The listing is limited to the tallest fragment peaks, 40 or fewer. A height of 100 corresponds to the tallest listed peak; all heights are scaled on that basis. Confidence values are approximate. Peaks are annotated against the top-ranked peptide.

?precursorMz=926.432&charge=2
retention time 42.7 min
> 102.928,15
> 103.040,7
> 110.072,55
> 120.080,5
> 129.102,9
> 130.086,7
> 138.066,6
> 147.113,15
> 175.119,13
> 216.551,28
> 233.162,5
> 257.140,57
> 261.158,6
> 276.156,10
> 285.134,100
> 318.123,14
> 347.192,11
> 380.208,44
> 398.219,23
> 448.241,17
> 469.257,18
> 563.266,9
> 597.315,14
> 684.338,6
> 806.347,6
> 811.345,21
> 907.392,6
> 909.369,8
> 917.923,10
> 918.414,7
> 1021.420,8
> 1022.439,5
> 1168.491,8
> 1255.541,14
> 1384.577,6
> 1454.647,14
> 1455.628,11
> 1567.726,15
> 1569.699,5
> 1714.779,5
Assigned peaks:
y1 +K: 147.11
y2 +E: 276.16
y3 +A: 347.19
y4 +T: 448.24
y5 +D: 563.27
y7 +NE: 806.35
y8 +T: 907.39
y11 +SFN: 1255.54
y13 +AQ: 1454.65
y14 +L: 1567.73
y15 +F: 1714.78
b2 +HF: 285.13
b3 +L: 398.22
b4 +A: 469.26
b5 +Q: 597.32
b6 +S: 684.34
y1-H2O: 129.10
y1-NH3: 130.09
b3-H2O: 380.21
a2: 257.14
precursor-NH3++: 917.92
int(FL-CO): 233.16
int(FL): 261.16
imm H: 110.07
imm F: 120.08
Proposed sequence: HFLAQSFNTNEDTAEK (near certain, 99%)
Formula: C80H118N22O29
Theoretical neutral mass: 1850.8435 Da
Bonds covered: 13 of 15
Neutral mass: 1850.849 Da
Order not fixed by the main ion series: F7-N8, N10-E11

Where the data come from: Enzyme used for proteolysis: trypsin. Tandem mass spectra were obtained by HCD.